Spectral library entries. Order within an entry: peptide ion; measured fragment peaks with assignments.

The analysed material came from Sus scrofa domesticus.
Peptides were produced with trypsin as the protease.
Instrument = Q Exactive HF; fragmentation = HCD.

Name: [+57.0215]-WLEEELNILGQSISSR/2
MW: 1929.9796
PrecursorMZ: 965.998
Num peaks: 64
136.076 9
170.059 10
175.119 27 y1
200.142 50
213.086 12
215.139 11 internal LE-CO
216.114 100 a1
228.134 16 internal LN
234.124 11
243.109 17
243.133 10 internal LE
244.093 10
255.149 26
262.151 10 y2
283.145 11
322.189 13
329.197 76 a2
349.183 25 y3
357.192 36 b2
360.155 10
462.267 12 y4
486.234 31 b3
519.334 40
549.303 30 y5
557.279 10
614.296 12
615.281 22 b4
677.349 12 y6
704.337 18
734.380 92 y7
744.319 30 b5
756.366 15
797.956 9
847.462 93 y8
857.422 10
858.432 10
960.550 29 y9
961.539 11
971.448 26 b7
1000.442 11
1018.560 11
1019.046 17
1074.594 68 y10
1084.529 24 b8
1092.572 29
1101.479 14
1187.663 40 y11
1188.684 24
1233.650 12
1316.718 33 y12
1328.663 11
1329.673 11
1358.602 16
1359.632 13
1428.745 10 y13-NH3
1445.763 36 y13
1452.746 11
1556.781 12 y14-H2O
1557.776 16 y14-NH3
1567.767 21
1574.807 90 y14
1576.784 10
1687.893 27 y15
1688.875 22
Est. probability: 0.85

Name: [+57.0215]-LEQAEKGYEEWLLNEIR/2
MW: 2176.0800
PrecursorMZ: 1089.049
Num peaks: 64
157.971 3
175.119 16 y1
200.103 7 internal QA
201.087 3 internal AE
204.086 4
216.098 3
240.098 4 internal EQ-H2O
240.134 8
243.109 4
255.133 3
258.108 3 internal EQ
272.160 33 a2
288.203 23 y2
300.155 44 b2
301.188 3
311.136 10 internal EQA-H2O
317.182 6
329.146 17 internal EQA
383.191 7
417.246 6 y3
428.213 52 b3
454.230 4
499.252 28 b4
514.260 5 y4-NH3
531.288 17 y4
611.269 4 b5-NH3
627.343 3 y5-NH3
628.290 11 b5
633.300 3
644.375 20 y5
757.461 16 y6
775.405 13 y12 2+
795.402 5 b7-H2O
813.412 9 b7
875.443 4 y14 2+
930.467 10 y15-H2O 2+
930.966 19 y15-NH3 2+
939.474 9 y15 2+
943.538 26 y7
976.479 5 b8
995.488 5 y16-NH3 2+
1003.991 5 y16 2+
1004.497 8 y16 2+ isotope
1067.037 4
1072.578 21 y8
1080.050 8 prec-H2O 2+
1105.521 5 b9
1184.604 3 y9-NH3
1201.623 22 y9
1234.559 4 b10
1245.595 5
1364.682 22 y10
1404.688 4 y11-NH3
1421.705 100 y11
1532.763 4 y12-NH3
1549.803 34 y12
1660.838 4 y13-H2O
1661.812 4 y13-NH3
1678.854 20 y13
1749.884 21 y14
1860.925 6 y15-NH3
1877.956 8 y15
1878.932 9
2007.955 4
Est. probability: 0.85